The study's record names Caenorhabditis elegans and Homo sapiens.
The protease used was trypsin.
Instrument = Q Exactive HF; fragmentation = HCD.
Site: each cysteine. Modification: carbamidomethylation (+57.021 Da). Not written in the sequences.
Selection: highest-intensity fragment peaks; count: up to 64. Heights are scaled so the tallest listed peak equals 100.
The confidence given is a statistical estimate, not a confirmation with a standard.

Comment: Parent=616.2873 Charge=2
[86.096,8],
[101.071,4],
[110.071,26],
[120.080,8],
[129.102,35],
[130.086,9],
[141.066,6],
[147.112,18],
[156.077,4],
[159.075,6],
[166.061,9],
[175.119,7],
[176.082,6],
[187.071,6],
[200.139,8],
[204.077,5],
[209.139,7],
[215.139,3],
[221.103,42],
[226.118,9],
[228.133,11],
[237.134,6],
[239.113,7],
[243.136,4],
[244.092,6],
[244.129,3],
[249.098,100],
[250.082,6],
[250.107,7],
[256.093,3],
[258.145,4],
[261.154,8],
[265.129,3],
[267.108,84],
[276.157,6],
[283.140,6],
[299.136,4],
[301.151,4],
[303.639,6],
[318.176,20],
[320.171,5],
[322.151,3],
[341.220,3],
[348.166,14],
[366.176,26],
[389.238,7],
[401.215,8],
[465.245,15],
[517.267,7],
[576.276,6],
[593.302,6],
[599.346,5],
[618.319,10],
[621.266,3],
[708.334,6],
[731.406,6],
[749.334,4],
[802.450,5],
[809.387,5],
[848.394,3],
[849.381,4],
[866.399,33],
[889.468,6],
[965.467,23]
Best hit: EHVGTDQFGNK [near certain, 99%]
Formula: C52H78N16O19; Calculated mass: 1230.5629 Da; Error: -2.3 ppm; Matched intensity: 67%; Bonds covered: 8 of 10; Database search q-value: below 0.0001; Protein's organism: Homo sapiens; Precursor neutral mass: 1230.560 Da; Order not shown by the fragments: E1-H2, G4-T5
Explained peaks:
[86.096,8] unassigned,
[101.071,4] imm. Q,
[110.071,26] imm. H,
[120.080,8] imm. F,
[129.102,35] y1-H2O,
[130.086,9] y1-NH3,
[141.066,6] GT-H2O internal,
[147.112,18] y1,
[156.077,4] unassigned,
[159.075,6] GT internal,
[166.061,9] unassigned,
[175.119,7] unassigned,
[176.082,6] unassigned,
[187.071,6] unassigned,
[200.139,8] unassigned,
[204.077,5] unassigned,
[209.139,7] HV-CO internal,
[215.139,3] unassigned,
[221.103,42] unassigned,
[226.118,9] unassigned,
[228.133,11] unassigned,
[237.134,6] HV internal,
[239.113,7] a2,
[243.136,4] unassigned,
[244.092,6] DQ internal,
[244.129,3] y2-NH3,
[249.098,100] b2-H2O,
[250.082,6] unassigned,
[250.107,7] unassigned,
[256.093,3] unassigned,
[258.145,4] VGT internal,
[261.154,8] y2,
[265.129,3] unassigned,
[267.108,84] b2,
[276.157,6] unassigned,
[283.140,6] unassigned,
[299.136,4] unassigned,
[301.151,4] y3-NH3,
[303.639,6] unassigned,
[318.176,20] y3,
[320.171,5] unassigned,
[322.151,3] unassigned,
[341.220,3] unassigned,
[348.166,14] b3-H2O,
[366.176,26] b3,
[389.238,7] unassigned,
[401.215,8] unassigned,
[465.245,15] y4,
[517.267,7] unassigned,
[576.276,6] y5-NH3,
[593.302,6] y5,
[599.346,5] unassigned,
[618.319,10] unassigned,
[621.266,3] b6-H2O,
[708.334,6] y6,
[731.406,6] unassigned,
[749.334,4] unassigned,
[802.450,5] unassigned,
[809.387,5] unassigned,
[848.394,3] y8-H2O,
[849.381,4] unassigned,
[866.399,33] y8,
[889.468,6] unassigned,
[965.467,23] y9